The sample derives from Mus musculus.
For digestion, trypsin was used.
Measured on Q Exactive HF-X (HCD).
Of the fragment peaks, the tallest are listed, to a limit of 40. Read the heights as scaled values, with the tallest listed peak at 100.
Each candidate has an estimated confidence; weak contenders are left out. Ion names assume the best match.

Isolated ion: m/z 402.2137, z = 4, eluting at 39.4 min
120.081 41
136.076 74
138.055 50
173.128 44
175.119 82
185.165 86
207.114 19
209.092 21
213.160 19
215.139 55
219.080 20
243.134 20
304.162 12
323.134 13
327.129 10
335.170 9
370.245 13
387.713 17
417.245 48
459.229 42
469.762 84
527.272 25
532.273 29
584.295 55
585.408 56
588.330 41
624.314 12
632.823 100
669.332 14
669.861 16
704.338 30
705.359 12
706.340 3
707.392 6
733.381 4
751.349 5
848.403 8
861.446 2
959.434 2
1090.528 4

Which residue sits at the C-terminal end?
Arginine, written R.

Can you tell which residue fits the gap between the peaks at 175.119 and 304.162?
Observed difference: 129.043. Matching residue: glutamate (E). Residue mass: 129.043.

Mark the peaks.
175.12 y_1 | 304.16 y_2 | 417.25 y_3 | 532.27 y_4 | 669.33 y_5 | 335.17 y_5++ | 469.76 y_7++ | 527.27 y_8++ | 584.30 y_9++ | 632.82 y_10++ | 213.16 b_2 | 624.31 y_10-NH3++ | 185.17 a_2 | 215.14 int(IE-CO) | 243.13 int(IE) | 327.13 int(PND)

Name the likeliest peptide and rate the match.
VIEPNDLRHDIER, probability 99%

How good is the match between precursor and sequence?
The computed m/z is 402.2140; the error is therefore -0.9 ppm.

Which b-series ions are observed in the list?
b2.

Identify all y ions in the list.
y1, y2, y3, y4, y5, y7, y8, y9 and y10.

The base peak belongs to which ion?
The identity of the m/z 632.823 peak is y_10++: the last 10 residues (PNDLRHDIER), charge 2+.